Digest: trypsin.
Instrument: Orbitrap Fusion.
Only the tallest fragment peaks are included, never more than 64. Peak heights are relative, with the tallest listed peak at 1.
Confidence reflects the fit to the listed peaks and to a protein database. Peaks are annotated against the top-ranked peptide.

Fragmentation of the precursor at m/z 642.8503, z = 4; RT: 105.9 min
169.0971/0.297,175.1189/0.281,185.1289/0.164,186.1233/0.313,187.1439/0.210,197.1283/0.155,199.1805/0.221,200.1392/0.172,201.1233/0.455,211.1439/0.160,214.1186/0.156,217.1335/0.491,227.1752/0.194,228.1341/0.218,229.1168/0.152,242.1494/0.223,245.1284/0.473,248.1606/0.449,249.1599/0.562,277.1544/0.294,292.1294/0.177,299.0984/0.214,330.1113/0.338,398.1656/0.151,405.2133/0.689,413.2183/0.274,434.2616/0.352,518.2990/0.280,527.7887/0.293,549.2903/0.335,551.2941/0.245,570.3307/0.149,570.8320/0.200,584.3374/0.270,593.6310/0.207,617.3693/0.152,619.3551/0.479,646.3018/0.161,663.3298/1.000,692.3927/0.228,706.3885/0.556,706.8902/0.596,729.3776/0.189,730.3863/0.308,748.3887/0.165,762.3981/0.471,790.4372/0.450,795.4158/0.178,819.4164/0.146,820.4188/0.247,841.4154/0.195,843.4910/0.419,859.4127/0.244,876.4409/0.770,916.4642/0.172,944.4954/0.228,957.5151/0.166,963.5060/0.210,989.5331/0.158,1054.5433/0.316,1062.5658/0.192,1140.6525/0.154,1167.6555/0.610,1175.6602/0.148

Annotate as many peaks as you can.
y2 +TK 248.1606
y4 +SV 434.2616
y5 +D 549.2903
y6 +N 663.3298
y7 +V 762.3981
y8 +N 876.4409
y9 +I 989.5331
y15^3+ 551.2941
b2 +LY 277.1544
b3 +Q 405.2133
b4 +L 518.2990
b5 +V 617.3693
b9^2+ 527.7887
b10 +L 1167.6555
b10^2+ 584.3374
b12^2+ +PF 706.3885
b14^2+ +PA 790.4372
y6-17 646.3018
y8-17 859.4127
a2 249.1599
int. PA 169.0971
int. AI 185.1289
int. NV-28 186.1233
int. IN-28 200.1392
int. VT 201.1233
int. LP 211.1439
int. NV 214.1186
int. PF-28 217.1335
int. IN 228.1341
int. QL 242.1494
int. PF 245.1284
int. YQ 292.1294
int. PFPA 413.2183
b12^2+ 13C 706.8902

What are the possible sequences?
LYQLVKDGHLPFPAINVNDSVTK
Confidence: confident

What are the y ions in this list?
y2, y4, y5, y6, y7, y8, y9 and y15.

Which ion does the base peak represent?
That's y6 at m/z 663.3298, in other words the last 6 residues (NDSVTK), charge 1+.

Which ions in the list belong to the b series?
b2, b3, b4, b5, b9, b10, b12 and b14.